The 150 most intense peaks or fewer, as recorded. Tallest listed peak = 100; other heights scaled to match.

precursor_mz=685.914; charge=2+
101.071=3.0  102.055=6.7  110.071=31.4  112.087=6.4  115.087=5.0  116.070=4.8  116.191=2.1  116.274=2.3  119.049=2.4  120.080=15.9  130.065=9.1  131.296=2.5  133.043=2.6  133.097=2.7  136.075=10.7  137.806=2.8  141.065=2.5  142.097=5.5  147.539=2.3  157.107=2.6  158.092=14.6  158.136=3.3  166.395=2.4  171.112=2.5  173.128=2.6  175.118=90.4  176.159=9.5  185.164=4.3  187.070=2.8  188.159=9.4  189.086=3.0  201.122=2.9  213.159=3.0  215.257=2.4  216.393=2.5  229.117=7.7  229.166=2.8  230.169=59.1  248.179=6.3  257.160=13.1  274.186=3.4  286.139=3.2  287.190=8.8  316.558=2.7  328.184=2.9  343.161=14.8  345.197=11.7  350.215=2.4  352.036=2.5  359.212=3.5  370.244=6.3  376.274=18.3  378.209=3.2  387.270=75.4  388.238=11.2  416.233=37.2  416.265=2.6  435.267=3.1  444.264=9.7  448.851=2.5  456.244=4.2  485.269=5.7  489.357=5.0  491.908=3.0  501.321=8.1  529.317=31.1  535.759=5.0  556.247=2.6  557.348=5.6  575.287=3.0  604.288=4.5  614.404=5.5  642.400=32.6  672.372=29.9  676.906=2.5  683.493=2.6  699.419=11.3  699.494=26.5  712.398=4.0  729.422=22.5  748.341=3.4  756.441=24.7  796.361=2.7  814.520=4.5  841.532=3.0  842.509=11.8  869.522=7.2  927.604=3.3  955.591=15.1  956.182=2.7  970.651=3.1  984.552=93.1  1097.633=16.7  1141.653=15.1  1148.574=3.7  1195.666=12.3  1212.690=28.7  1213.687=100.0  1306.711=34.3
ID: [+229.1629]-GELIGGLDIVR (confidence 99%)
Modifications: a TMT 6/10/11-plex tag on the N-terminus
Formula: C58[13C]4H108N15[15N]O18
Bonds covered: 10 of 10
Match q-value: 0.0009
Taxon: Nematostella vectensis
Precursor neutral mass: 1369.813 Da
Order not shown by the fragments: none
What each peak is: 102.055 [imm(E)]; 112.087 [imm(R-NH3)]; 157.107 [y1-H2O+]; 158.092 [y1-NH3+]; 171.112 [int. IG]; 175.118 [y1+]; 185.164 [int. IV-CO]; 201.122 [int. LD-CO]; 213.159 [int. IV]; 229.117 [int. LD]; 230.169 [whole tag]; 257.160 [y2-NH3+]; 274.186 [y2+]; 286.139 [int. GLD]; 287.190 [b1+]; 328.184 [int. DIV]; 343.161 [int. GGLD]; 370.244 [y3-NH3+]; 387.270 [y3+]; 388.238 [a2+]; 416.233 [b2+]; 485.269 [y4-NH3+]; 501.321 [a3+]; 529.317 [b3+]; 614.404 [a4+]; 642.400 [b4+]; 676.906 [precursor-H2O++]; 699.419 [b5+]; 712.398 [y7-NH3+]; 729.422 [y7+]; 756.441 [b6+]; 841.532 [a7+]; 842.509 [y8+]; 869.522 [b7+]; 955.591 [y9+]; 984.552 [b8+]; 1097.633 [b9+]

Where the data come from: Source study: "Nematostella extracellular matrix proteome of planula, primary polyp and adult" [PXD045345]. The sample material stems from Nematostella vectensis. Experimental condition: material: decellularized mesoglea (extracellular matrix). Protein cleavage by trypsin. Instrument of acquisition: Q Exactive.